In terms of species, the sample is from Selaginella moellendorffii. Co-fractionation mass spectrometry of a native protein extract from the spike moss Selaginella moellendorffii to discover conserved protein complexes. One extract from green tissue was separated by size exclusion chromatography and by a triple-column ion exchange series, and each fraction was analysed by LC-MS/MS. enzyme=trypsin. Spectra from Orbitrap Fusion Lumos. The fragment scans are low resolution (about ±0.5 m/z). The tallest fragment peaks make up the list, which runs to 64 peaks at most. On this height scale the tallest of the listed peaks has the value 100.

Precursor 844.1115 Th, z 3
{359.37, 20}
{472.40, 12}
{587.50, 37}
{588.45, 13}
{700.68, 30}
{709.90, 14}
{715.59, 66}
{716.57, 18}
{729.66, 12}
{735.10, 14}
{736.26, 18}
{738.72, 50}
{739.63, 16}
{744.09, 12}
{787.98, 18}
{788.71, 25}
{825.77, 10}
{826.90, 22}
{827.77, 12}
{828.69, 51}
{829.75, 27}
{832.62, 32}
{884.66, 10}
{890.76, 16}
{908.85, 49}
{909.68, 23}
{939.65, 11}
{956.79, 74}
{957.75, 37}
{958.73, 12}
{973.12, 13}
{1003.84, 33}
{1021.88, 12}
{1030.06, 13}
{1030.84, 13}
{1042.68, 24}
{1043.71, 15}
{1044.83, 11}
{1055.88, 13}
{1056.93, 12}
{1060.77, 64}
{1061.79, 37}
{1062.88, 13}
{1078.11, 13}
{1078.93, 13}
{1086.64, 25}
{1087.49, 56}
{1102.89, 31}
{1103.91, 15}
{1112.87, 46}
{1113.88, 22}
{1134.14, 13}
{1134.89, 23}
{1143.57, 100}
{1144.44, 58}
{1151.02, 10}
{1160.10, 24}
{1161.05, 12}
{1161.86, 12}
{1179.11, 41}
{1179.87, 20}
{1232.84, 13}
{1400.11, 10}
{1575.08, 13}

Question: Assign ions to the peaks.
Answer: 359.37 [y3 +LAR]; 472.40 [y4 +L]; 587.50 [y5 +D]; 715.59 [y6 +Q]; 828.69 [y7 +L]; 956.79 [y8 +Q]; 1055.88 [y9 +V]; 1112.87 [y10 +G]; 736.26 [y14 2+]; 1060.77 [b10]; 1161.86 [b11 +T]; 1232.84 [b12 +A]; 709.90 [b14 2+ +DA]; 738.72 [b15 2+ +G]; 1575.08 [b16 +V]; 787.98 [b16 2+]; 908.85 [b18 2+ +QL]; 1030.06 [b20 2+ +QD]; 1086.64 [b21 2+ +L]; 1143.57 [b22 2+ +L]; 1042.68 [b10-H2O]; 729.66 [b15-H2O 2+]; 832.62 [a8]; 588.45 [y5 isotope]; 716.57 [y6 isotope]; 829.75 [y7 isotope]; 957.75 [y8 isotope]; 1061.79 [b10 isotope]; 1113.88 [y10 isotope]

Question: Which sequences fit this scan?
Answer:
#1 IVIDSNAM(+15.99)TVTADAGVQLQDLLAR (99%)

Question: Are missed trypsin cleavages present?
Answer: Zero missed sites.

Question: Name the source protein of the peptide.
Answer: L-gulonolactone oxidase (SELMODRAFT_123507, D8SRU9), residues 101 to 124; the same sequence is also encoded elsewhere (other genes: 1).

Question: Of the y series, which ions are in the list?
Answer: y3, y4, y5, y6, y7, y8, y9, y10 and y14.